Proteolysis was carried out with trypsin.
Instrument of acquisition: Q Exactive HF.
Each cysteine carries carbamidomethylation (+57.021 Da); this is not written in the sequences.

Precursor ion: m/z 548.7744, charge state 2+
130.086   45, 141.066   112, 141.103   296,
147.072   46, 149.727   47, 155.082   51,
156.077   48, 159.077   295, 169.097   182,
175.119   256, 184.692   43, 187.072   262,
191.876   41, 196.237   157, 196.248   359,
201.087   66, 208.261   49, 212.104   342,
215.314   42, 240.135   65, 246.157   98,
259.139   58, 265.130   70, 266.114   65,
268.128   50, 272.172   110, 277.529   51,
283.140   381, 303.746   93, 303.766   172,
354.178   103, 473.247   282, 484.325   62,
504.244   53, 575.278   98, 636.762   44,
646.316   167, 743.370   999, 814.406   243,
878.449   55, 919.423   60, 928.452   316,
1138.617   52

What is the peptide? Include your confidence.
APNAPAAEEAR
Chance of being right: 99%

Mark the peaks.
m/z 743.370: y7
m/z 283.140: b3
m/z 212.104: internal PN
m/z 928.452: y9
m/z 141.103: a2
m/z 175.119: y1
m/z 814.406: y8
m/z 169.097: b2
m/z 646.316: y6
m/z 354.178: b4
m/z 246.157: y2
m/z 575.278: y5
m/z 265.130: b3-H2O
m/z 201.087: internal AE
m/z 240.135: internal APA
m/z 266.114: b3-NH3
m/z 504.244: y4

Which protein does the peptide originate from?
Adenylate kinase 2, mitochondrial (AK2, F6XJN4), residues 2 to 12.